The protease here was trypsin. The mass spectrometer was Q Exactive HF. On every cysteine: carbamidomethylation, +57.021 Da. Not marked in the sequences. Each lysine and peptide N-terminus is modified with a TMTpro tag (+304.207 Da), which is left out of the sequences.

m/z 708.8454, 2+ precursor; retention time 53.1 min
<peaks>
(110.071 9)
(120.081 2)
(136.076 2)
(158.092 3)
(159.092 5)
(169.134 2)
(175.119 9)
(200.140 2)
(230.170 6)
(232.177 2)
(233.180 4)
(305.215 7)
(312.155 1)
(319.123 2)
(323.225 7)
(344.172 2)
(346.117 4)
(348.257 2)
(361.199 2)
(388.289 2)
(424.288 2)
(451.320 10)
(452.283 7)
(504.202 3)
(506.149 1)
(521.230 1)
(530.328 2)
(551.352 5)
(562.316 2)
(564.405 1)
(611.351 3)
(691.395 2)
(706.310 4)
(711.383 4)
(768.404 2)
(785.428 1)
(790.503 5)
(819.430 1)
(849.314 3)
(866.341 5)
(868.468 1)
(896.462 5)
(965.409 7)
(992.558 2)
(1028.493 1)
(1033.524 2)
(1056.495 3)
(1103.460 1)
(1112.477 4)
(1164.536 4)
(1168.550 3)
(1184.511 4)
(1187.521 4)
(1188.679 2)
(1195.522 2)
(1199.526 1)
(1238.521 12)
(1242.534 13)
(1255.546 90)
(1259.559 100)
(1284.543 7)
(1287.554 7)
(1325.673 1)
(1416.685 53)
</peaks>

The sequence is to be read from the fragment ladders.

At charge 2+, a precursor m/z of 708.8454 gives a neutral mass of 1415.676 Da.

Take water plus a proton (19.018) as the start and read the y series from the C-terminus:
y1 175.119: +156.101 = R
y2 361.199: +186.080 = W
y3 521.230: +160.031 = C(+57.02)
y5 706.310: +185.080 = a gap that may be A + N, or G + Q (this step gives no order)
y6 866.341: +160.031 = C(+57.02)
y7 965.409: +99.068 = V
How far from the last y ion to MH+? 451.27 = F with the terminal +304.21

b series read N-terminus first; origin at a proton (1.007):
b1 452.283: +451.276 = F with the terminal +304.21
b2 551.352: +99.069 = V
b3 711.383: +160.031 = C(+57.02)
b4 768.404: +57.021 = G
b5 896.462: +128.058 = Q
b6 1056.495: +160.033 = C(+57.02)
MH+ - H2O - last b ion: 342.18 = a gap that may be R + W (this step gives no order)

It matches FVCGQCWR, which is 1415.676 Da by calculation.

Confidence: firm
Fragment annotation: 175.119 (y1 +R), 361.199 (y2 +W), 521.230 (y3 +C), 706.310 (y5 +GQ), 866.341 (y6 +C), 965.409 (y7 +V), 452.283 (b1 +F), 551.352 (b2 +V), 711.383 (b3 +C), 768.404 (b4 +G), 896.462 (b5 +Q), 1056.495 (b6 +C), 158.092 (y1-NH3), 344.172 (y2-NH3), 504.202 (y3-NH3), 849.314 (y6-NH3), 424.288 (a1), 868.468 (a5), 1028.493 (a6), 1416.685 (precursor), 120.081 (imm F), 159.092 (imm W), 305.215 (whole tag)